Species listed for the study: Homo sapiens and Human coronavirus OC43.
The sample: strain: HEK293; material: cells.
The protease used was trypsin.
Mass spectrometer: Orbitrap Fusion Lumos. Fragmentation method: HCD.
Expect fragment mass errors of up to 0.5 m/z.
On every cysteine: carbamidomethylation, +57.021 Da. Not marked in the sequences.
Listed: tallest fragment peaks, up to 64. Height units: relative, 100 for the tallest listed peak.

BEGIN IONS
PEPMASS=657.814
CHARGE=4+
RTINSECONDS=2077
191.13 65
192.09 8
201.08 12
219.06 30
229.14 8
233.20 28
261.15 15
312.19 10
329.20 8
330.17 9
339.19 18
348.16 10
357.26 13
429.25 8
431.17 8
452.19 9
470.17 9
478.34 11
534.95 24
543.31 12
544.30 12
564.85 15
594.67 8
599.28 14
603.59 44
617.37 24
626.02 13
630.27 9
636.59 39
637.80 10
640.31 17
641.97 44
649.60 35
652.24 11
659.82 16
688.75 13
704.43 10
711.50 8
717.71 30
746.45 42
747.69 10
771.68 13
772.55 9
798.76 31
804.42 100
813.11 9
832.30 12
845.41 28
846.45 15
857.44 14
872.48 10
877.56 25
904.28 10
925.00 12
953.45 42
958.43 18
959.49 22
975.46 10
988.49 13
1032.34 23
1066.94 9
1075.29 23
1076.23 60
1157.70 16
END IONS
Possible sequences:
1. M(ox)APYSSAGPSHLDSHDSSQLLNGLK (prob. 99%)
Modified residues: oxidation on M1; Molecular formula: C111H174N32O40S; From protein: Diacylglycerol lipase-beta (DAGLB, Q8NCG7); Taxon: Homo sapiens; Measured neutral mass: 2627.227 Da; Order not fixed by the main ion series: M1-A2, P3-S5, G8-S10, H11-D13, S14-D16, S18-Q19, N22-K25
Peak identities:
m/z 804.42: y23^3
m/z 191.13: a2
m/z 953.45: y18^2
m/z 649.60: y12^2
m/z 219.06: b2
m/z 1032.34: y20^2
m/z 959.49: y9
m/z 599.28: b12-18^2
m/z 988.49: y19^2
m/z 201.08: b2-18
m/z 832.30: y15^2
m/z 544.30: y5
m/z 872.48: y8
m/z 431.17: y4
m/z 329.20: y6^2